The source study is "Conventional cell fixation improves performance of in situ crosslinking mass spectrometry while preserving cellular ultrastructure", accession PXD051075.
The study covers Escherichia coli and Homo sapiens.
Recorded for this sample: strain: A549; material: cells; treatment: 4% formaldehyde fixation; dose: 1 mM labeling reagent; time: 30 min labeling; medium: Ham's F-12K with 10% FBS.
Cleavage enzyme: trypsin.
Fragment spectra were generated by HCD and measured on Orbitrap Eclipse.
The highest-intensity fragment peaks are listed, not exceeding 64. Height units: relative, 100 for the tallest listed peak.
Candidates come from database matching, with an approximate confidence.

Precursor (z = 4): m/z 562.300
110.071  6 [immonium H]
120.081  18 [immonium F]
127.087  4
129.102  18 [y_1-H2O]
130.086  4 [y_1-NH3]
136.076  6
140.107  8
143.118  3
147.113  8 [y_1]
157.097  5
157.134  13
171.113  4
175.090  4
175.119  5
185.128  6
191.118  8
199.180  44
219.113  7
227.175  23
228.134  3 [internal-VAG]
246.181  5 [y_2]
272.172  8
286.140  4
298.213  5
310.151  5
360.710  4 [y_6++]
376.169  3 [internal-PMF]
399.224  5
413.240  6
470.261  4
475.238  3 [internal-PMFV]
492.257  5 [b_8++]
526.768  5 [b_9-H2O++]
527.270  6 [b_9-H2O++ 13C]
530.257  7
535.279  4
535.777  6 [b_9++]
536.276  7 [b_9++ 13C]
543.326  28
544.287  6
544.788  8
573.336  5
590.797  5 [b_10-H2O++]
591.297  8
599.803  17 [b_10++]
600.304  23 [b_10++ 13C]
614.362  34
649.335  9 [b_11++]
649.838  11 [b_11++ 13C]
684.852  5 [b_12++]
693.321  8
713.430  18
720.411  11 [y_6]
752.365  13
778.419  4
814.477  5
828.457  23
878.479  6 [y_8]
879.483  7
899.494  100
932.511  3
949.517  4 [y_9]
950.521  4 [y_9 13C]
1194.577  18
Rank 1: KRGHVFEESQVAGTPMFVVK
How sure: 90%
Chemical formula: C101H160N28O28S; Theoretical neutral mass: 2245.1678 Da; Cleavages seen: 8 of 19; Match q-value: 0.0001; Measured neutral mass: 2245.171 Da; Order taken from the database: K1-E8, G13-T14, P15-V18